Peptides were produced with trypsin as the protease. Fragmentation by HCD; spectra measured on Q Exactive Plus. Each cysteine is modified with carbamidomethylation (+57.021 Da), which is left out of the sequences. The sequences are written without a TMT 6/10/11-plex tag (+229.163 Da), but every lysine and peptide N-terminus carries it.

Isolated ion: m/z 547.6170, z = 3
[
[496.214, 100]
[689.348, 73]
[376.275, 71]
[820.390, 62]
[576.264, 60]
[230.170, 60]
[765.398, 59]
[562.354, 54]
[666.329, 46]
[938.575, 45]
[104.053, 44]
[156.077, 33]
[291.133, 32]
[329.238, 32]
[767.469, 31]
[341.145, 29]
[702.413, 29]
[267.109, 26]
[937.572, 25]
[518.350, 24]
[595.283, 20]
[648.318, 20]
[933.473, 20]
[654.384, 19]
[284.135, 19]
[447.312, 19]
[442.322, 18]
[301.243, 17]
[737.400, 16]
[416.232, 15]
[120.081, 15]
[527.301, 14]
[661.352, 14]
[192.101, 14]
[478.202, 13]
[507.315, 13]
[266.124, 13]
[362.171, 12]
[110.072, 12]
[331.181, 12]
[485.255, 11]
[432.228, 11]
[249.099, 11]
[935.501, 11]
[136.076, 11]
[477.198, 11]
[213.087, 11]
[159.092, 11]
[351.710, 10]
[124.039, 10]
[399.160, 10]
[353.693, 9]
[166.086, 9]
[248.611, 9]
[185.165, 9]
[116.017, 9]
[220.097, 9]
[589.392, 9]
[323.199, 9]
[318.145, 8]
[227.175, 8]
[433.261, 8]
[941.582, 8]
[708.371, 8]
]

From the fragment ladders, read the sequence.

For precursor m/z 547.6170 and charge 3+: neutral mass 1639.829 Da.

The y ions, taken from the C-terminus, build up from water plus a proton (19.018):
y1 156.077: +137.059 = H
y2 284.135: +128.058 = Q
y3 399.160: +115.025 = D
y4 496.214: +97.054 = P
y5 595.283: +99.069 = V
y6 708.371: +113.088 = L/I
The whole peptide (MH+) lies 932.47 above the last y ion, matching residues not identified by this step

b ions, from the N-terminus, starting at a proton (1.007):
b ion 416.232: +415.225 = tentatively W, or A + D, or E + G, after taking off the terminal +229.16, order unknown
b ion 576.264: +160.032 = C(+57.02)
b ion 689.348: +113.084 = L/I
b ion 820.390: +131.042 = M
b ion 933.473: +113.083 = L/I

Sequence with mass gaps: (415.225 Da)CLMLLVPDQH. Leu and Ile weigh the same, so both are written L.

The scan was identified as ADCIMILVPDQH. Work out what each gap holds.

Gap 415.225 -> [TMT6plex]-AD (415.227)
Its calculated mass is 1639.826 Da, and the precursor gives 1639.829.

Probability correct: 0.99
Annotated peaks: {"y1": 156.08, "y2": 284.14, "y3": 399.16, "y4": 496.21, "y4(2+)": 248.61, "y5": 595.28, "y6": 708.37, "b2": 416.23, "b3": 576.26, "b4": 689.35, "b5": 820.39, "b6": 933.47, "y2-H2O": 266.12, "y2-NH3": 267.11, "y4-H2O": 478.20, "a4": 661.35, "int(PDQ)": 341.15, "M immonium": 104.05, "H immonium": 110.07, "whole tag": 230.17}